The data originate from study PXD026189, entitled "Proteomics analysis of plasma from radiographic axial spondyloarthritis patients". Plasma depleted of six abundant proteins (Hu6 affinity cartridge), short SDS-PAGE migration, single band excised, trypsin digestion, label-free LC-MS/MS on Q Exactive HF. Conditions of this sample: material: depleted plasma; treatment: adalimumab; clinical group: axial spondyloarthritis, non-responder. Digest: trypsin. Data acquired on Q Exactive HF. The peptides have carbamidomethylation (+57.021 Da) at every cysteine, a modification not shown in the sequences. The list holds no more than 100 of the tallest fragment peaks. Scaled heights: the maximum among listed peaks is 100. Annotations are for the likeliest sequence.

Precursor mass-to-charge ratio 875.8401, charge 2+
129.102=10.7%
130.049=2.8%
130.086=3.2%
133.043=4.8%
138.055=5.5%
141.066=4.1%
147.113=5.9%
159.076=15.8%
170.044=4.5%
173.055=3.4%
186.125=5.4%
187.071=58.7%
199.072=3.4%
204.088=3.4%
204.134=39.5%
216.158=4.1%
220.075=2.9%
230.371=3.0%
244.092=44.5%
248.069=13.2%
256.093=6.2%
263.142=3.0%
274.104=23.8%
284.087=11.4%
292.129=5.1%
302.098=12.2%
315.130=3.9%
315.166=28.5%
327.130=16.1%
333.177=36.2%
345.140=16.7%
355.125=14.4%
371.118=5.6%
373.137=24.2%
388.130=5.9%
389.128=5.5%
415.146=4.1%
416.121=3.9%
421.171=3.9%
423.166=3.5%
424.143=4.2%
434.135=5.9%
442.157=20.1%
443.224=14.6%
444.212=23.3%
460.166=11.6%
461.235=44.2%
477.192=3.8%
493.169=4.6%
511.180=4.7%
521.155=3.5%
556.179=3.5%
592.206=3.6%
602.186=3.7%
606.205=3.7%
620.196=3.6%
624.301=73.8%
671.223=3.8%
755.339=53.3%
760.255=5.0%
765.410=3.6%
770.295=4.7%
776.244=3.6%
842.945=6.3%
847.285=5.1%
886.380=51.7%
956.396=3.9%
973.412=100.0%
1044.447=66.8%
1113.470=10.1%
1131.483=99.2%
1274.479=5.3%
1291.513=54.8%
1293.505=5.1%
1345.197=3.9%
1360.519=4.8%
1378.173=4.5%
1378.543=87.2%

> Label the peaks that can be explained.
129.102 -> y1-H2O; 130.086 -> y1-NH3; 133.043 -> Imm-C(cam); 147.113 -> y1; 159.076 -> a2; 173.055 -> int DG; 186.125 -> y2-H2O; 187.071 -> b2; 204.134 -> y2; 220.075 -> int SC-CO; 244.092 -> b3; 248.069 -> int SC; 256.093 -> int GES-H2O; 274.104 -> int GES; 284.087 -> int DGE-H2O; 292.129 -> int YQ; 302.098 -> int DGE; 315.130 -> int QEG; 315.166 -> y3-H2O; 333.177 -> y3; 345.140 -> a4; 355.125 -> b4-H2O; 373.137 -> b4; 389.128 -> int DGES; 421.171 -> int YQE; 423.166 -> int MYQ; 434.135 -> int GESC; 442.157 -> b5-H2O; 443.224 -> y4-H2O; 444.212 -> y4-NH3; 460.166 -> b5; 461.235 -> y4; 592.206 -> a6; 602.186 -> b6-H2O; 620.196 -> b6; 624.301 -> y5; 755.339 -> y6; 760.255 -> b8-H2O; 847.285 -> b9-H2O; 886.380 -> y7; 973.412 -> y8; 1044.447 -> y9; 1113.470 -> y10-H2O; 1131.483 -> y10; 1274.479 -> y11-NH3; 1291.513 -> y11; 1378.543 -> y12

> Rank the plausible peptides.
ADGESCSASMMYQEGK 0.99

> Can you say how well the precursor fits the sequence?
Taking 875.8395 as the calculated m/z, the error equals +0.7 ppm.

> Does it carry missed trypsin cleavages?
No site was missed.